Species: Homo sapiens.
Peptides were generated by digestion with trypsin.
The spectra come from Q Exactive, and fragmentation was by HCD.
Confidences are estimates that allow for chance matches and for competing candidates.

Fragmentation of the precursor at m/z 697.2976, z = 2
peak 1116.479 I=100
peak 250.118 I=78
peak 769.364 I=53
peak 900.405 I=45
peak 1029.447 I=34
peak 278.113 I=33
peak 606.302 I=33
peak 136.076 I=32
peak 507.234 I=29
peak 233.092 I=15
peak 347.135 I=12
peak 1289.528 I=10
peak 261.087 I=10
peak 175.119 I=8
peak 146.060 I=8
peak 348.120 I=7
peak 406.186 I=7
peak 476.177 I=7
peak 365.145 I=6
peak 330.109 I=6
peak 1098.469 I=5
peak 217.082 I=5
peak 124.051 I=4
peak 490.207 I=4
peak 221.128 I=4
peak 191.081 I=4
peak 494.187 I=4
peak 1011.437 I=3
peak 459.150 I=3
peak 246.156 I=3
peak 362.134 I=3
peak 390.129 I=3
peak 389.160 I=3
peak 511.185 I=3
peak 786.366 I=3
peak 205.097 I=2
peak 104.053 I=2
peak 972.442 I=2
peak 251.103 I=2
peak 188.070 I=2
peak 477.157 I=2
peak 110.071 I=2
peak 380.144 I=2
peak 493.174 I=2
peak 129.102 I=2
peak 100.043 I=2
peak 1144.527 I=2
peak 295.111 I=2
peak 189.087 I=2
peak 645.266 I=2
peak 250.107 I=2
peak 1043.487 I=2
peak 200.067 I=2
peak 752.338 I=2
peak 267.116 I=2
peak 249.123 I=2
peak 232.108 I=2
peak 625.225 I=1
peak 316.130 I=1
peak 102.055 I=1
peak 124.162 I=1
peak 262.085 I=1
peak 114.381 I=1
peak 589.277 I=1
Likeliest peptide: NYSEMYVTC[Carbamidomethyl]AR
Estimated confidence: 0.99
Close rivals: n/a
Elemental formula: C58H88N16O20S2
Cleavages seen: 9 of 10
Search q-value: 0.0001
From protein: Regucalcin (RGN, Q15493)
Residues: 254-264
Taxon: Homo sapiens
Neutral mass: 1392.581 Da
Stretches of unproven order: N1-Y2
Ion assignments:
peak 1116.479 I=100 y9
peak 250.118 I=78 a2
peak 769.364 I=53 y6
peak 900.405 I=45 y7
peak 1029.447 I=34 y8
peak 278.113 I=33 b2
peak 606.302 I=33 y5
peak 136.076 I=32 imm. Y
peak 507.234 I=29 y4
peak 233.092 I=15 int. YS-H2O
peak 347.135 I=12 b3-H2O
peak 1289.528 I=10 unassigned
peak 261.087 I=10 b2-NH3
peak 175.119 I=8 y1
peak 146.060 I=8 unassigned
peak 348.120 I=7 b3-NH3
peak 406.186 I=7 y3
peak 476.177 I=7 b4-H2O
peak 365.145 I=6 b3
peak 330.109 I=6 unassigned
peak 1098.469 I=5 y9-H2O
peak 217.082 I=5 int. SE
peak 124.051 I=4 unassigned
peak 490.207 I=4 y4-NH3
peak 221.128 I=4 unassigned
peak 191.081 I=4 unassigned
peak 494.187 I=4 b4
peak 1011.437 I=3 y8-H2O
peak 459.150 I=3 unassigned
peak 246.156 I=3 y2
peak 362.134 I=3 int. YSE-H2O
peak 390.129 I=3 unassigned
peak 389.160 I=3 y3-NH3
peak 511.185 I=3 int. YSEM
peak 786.366 I=3 unassigned
peak 205.097 I=2 unassigned
peak 104.053 I=2 imm. M
peak 972.442 I=2 unassigned
peak 251.103 I=2 int. YS
peak 188.070 I=2 unassigned
peak 477.157 I=2 b4-NH3
peak 110.071 I=2 unassigned
peak 380.144 I=2 int. YSE
peak 493.174 I=2 unassigned
peak 129.102 I=2 unassigned
peak 100.043 I=2 unassigned
peak 1144.527 I=2 unassigned
peak 295.111 I=2 int. MY
peak 189.087 I=2 int. SE-CO
peak 645.266 I=2 unassigned
peak 250.107 I=2 unassigned
peak 1043.487 I=2 unassigned
peak 200.067 I=2 unassigned
peak 752.338 I=2 y6-NH3
peak 267.116 I=2 int. MY-CO
peak 249.123 I=2 unassigned
peak 232.108 I=2 unassigned
peak 625.225 I=1 b5
peak 316.130 I=1 unassigned
peak 102.055 I=1 imm. E
peak 124.162 I=1 unassigned
peak 262.085 I=1 int. TC[Carbamidomethyl]
peak 114.381 I=1 unassigned
peak 589.277 I=1 y5-NH3